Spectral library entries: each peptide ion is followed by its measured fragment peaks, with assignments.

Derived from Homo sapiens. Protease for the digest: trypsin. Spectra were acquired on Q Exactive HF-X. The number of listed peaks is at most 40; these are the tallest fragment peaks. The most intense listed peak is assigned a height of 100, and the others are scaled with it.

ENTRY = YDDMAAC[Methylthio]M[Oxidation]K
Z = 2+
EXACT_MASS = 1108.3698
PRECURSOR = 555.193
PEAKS
    111.839; I=5
    129.102; I=6 y1-H2O
    136.076; I=100 Imm-Y
    207.112; I=7
    210.869; I=5
    221.544; I=5
    226.469; I=24
    226.510; I=15
    226.662; I=6
    227.553; I=7
    227.586; I=29
    227.610; I=18
    227.645; I=5
    233.092; I=15
    250.118; I=7
    251.103; I=16 a2
    279.098; I=14 b2
    302.791; I=9
    379.147; I=7 y3-CH4SO
    394.124; I=22 b3
    431.155; I=6
    443.144; I=7 y3
    480.896; I=6
    521.219; I=13 y5-CH4SO
    585.219; I=17 y5
    767.285; I=16 y7-CH4SO
    831.276; I=9 y7
    832.452; I=7
    882.312; I=13 y8-CH4SO
    946.319; I=6 y8
$$$$
Confidence in the match: 99%